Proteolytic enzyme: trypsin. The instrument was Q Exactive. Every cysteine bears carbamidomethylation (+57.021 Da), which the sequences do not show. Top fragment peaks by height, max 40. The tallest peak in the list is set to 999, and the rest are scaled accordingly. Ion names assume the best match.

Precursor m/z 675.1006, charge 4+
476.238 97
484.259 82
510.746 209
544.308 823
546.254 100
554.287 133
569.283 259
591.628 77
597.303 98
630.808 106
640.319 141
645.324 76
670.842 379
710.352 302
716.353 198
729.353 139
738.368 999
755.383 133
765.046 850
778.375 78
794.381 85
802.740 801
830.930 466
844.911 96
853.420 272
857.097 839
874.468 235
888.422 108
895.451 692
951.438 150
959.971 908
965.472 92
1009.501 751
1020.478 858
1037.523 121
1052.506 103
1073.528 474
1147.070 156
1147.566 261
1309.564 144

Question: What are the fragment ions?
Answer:
y8: 874.468
y10++: 544.308
y12++: 645.324
y14++: 738.368
y16++: 830.930
y16+++: 554.287
y17++: 895.451
y17+++: 597.303
y18++: 959.971
y18+++: 640.319
y19++: 1009.501
y20++: 1073.528
y21++: 1147.070
y21+++: 765.046
y22+++: 802.740
y23+++: 857.097
b8: 1037.523
y14-H2O++: 729.353
y18-NH3++: 951.438
prec-NH3++++: 670.842
y21++ iso1: 1147.566

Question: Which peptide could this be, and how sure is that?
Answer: KYIFQVEEGKEGSDGRPSVGPVYR - very strong, 99%